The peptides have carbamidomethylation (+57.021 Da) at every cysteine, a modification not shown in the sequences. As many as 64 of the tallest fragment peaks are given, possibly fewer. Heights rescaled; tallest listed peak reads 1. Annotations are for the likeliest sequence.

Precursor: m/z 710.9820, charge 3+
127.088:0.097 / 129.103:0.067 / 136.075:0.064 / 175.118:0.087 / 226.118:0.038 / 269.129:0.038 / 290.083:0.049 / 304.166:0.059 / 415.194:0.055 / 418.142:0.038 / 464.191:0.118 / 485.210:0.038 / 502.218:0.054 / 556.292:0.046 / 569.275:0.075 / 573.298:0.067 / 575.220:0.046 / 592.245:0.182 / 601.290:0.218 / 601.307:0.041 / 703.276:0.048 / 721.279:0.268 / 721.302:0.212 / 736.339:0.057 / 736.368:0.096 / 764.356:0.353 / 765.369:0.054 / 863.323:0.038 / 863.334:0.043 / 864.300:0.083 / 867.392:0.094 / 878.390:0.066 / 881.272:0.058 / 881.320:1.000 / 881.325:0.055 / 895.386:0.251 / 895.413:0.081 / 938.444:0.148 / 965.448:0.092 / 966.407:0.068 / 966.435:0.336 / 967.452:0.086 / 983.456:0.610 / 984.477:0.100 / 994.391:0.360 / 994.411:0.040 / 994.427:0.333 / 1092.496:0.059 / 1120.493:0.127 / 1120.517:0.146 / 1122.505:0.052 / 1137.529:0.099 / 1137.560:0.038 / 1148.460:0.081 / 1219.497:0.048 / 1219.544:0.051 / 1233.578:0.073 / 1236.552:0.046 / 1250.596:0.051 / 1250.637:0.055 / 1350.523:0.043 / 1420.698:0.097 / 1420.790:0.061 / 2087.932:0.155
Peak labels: Imm-Y 136.075 | y1 175.118 | b2-NH3 269.129 | y2 304.166 | b3 415.194 | internal CEQ 418.142 | y3 464.191 | b9^2 569.275 | y4-NH3 575.220 | y4 592.245 | y5-H2O 703.276 | y5 721.302 | y6-H2O 863.323 | y6-NH3 864.300 | y6 881.325 | y7 994.411 | b9-NH3 1120.517 | y8 1122.505 | b9 1137.529 | b10-NH3 1233.578 | b10 1250.637
ID: REENVYM[Oxidation]AKLCEQCER
Estimated probability: 99%
Modifications: oxidation on M7; Formula: C85H139N27O31S3; Theoretical neutral mass: 2129.9292 Da; Error: -2.4 ppm; Share of listed intensity explained: 21%; Backbone bonds with an ion: 9 of 15; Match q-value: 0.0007; Precursor neutral mass: 2129.924 Da

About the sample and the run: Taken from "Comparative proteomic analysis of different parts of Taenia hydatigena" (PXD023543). Organism of origin: Taenia hydatigena. Digestion of the proteins employed trypsin. Instrument | TripleTOF 5600.